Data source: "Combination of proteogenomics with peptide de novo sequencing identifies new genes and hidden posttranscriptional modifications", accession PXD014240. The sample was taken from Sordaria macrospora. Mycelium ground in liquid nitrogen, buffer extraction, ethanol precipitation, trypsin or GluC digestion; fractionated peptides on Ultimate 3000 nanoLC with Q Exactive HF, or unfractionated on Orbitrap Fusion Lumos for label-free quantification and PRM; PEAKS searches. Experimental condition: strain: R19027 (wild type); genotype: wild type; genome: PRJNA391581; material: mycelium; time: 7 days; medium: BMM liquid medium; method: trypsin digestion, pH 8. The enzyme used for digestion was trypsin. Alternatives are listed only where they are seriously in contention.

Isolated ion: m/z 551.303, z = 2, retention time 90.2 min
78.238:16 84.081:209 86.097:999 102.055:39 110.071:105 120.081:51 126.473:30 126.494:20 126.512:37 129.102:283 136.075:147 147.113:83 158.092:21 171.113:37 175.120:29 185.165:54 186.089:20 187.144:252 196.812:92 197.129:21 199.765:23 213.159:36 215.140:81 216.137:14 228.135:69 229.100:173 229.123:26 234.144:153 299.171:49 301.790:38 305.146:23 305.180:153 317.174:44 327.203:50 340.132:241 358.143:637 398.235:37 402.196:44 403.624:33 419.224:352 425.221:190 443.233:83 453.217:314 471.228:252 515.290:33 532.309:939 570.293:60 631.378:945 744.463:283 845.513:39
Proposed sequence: C[Pyro-carbamidomethyl]LTLVLNASK
Chance of being right: 75%
Measured neutral mass: 1100.591 Da
Fragment assignments: immonium K-NH3 84.081; immonium L/I 86.097; y1-H2O 129.102; y1 147.113; NA-CO internal 158.092; LV-CO internal 185.165; NA internal 186.089; LT-CO internal 187.144; LT-H2O internal 197.129; LV internal 213.159; LT internal 215.140; y2-H2O 216.137; LN internal 228.135; a2 229.100; y2 234.144; LNA internal 299.171; y3 305.180; VLN internal 327.203; b3-H2O 340.132; b3 358.143; y4-NH3 402.196; y4 419.224; a4 443.233; b4-H2O 453.217; b4 471.228; y5 532.309; b5 570.293; y6 631.378; y7 744.463; y8 845.513